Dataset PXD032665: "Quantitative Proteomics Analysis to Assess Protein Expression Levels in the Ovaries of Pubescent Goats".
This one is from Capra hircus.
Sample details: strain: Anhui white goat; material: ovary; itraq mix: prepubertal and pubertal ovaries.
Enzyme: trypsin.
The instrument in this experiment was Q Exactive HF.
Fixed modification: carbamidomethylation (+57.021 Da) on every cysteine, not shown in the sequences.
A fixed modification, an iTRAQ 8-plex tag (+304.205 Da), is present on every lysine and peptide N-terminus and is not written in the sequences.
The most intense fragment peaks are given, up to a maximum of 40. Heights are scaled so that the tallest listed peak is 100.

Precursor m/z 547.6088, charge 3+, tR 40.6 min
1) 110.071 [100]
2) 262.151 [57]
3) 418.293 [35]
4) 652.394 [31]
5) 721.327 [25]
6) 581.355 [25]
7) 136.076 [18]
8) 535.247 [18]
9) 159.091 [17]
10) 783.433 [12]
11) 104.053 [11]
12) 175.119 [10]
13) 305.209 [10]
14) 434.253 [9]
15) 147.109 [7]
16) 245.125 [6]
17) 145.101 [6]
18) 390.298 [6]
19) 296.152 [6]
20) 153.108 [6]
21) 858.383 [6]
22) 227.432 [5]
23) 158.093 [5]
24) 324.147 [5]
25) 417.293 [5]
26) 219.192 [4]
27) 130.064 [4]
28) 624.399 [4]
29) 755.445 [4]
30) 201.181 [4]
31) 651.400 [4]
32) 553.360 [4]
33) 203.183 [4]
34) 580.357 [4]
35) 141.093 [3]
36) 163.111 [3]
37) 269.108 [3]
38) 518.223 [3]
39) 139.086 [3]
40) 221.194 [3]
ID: IYAMHWGTDSR
Probability: 0.99
Other candidates: n/a
Chemical formula: C66[13C]7H109N20[15N]O20S
Monoisotopic mass: 1639.8084 Da
Matched intensity: 85%
Bonds covered: 8 of 10
Precursor neutral mass: 1639.805 Da
Residues the ladder does not order: G7-D9
Explained peaks: 175.119 = y1; 262.151 = y2; 535.247 = y5; 721.327 = y6; 858.383 = y7; 418.293 = b1; 581.355 = b2; 652.394 = b3; 783.433 = b4; 158.093 = y1-17; 245.125 = y2-17; 518.223 = y5-17; 390.298 = a1; 553.360 = a2; 624.399 = a3; 755.445 = a4; 269.108 = int. MH; 296.152 = int. HW-28; 324.147 = int. HW; 104.053 = Imm-M; 110.071 = Imm-H; 136.076 = Imm-Y; 159.091 = Imm-W; 305.209 = whole tag